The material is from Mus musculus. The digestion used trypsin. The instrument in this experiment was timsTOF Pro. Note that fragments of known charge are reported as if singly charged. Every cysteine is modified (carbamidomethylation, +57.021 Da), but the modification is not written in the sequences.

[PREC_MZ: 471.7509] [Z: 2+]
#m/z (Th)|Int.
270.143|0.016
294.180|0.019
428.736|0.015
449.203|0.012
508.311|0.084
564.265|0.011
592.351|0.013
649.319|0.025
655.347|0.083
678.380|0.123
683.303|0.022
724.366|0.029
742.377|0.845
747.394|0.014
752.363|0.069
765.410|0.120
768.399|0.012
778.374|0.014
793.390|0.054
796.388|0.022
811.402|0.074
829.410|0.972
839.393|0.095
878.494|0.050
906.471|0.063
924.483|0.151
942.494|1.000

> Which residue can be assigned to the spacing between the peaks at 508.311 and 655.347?
The peaks are 147.036 apart, matching methionine (M) with oxidation with residue mass 147.035.

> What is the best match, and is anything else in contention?
1) LSSM[Oxidation]K[hydroxyisobutyryl]FK (0.90)

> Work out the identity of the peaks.
ion	m/z
b3-H2O	270.143
y2	294.180
int(SM[Oxidation]K[hydroxyisobutyryl])	449.203
y3	508.311
b5	649.319
y4	655.347
y5-CH4SO	678.380
y5-H2O	724.366
y5	742.377
y6-CH4SO	765.410
b6-H2O	778.374
b6	796.388
y6-H2O	811.402
y6	829.410
p	942.494

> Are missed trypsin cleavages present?
Missed sites: 0.